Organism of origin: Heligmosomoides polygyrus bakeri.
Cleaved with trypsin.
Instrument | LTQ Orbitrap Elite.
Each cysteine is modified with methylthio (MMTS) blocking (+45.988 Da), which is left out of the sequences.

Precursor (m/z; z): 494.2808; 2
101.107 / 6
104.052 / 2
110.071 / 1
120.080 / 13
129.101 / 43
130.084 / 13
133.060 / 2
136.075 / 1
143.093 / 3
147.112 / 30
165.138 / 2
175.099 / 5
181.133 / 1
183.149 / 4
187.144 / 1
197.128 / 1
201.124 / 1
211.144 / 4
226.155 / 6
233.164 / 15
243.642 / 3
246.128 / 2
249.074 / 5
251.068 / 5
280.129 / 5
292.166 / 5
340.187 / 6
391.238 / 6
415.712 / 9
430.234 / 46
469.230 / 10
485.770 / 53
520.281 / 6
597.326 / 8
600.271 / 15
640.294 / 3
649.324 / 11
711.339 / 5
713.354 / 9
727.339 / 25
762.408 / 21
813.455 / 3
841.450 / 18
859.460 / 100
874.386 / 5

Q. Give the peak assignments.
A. y7 at 859.460; parent-NH3++ at 485.770; y7++ at 430.234; y1-H2O at 129.101; y1 at 147.112; y6 at 762.408; b7 at 841.450; int PLEEM at 600.271; y1-NH3 at 130.084; y5 at 649.324; int PLEE at 469.230; int PLEEMI at 713.354; b5 at 597.326; b2 at 226.155; int PLE at 340.187; y3 at 391.238; a1 at 101.107; y4 at 520.281; b6-NH3 at 711.339; int PL-CO at 183.149; int PL at 211.144; a7 at 813.455; Imm-M at 104.052

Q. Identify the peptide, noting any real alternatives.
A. KPLEEMIK, firm, 99%

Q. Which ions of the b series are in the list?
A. b2, b5 and b7.

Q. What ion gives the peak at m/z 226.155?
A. That's b2 at m/z 226.155, in other words the first 2 residues (KP), charge 1+.

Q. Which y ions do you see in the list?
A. y1, y3, y4, y5, y6 and y7.

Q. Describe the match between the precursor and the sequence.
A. Error 0.0 ppm vs. calculated m/z 494.2808.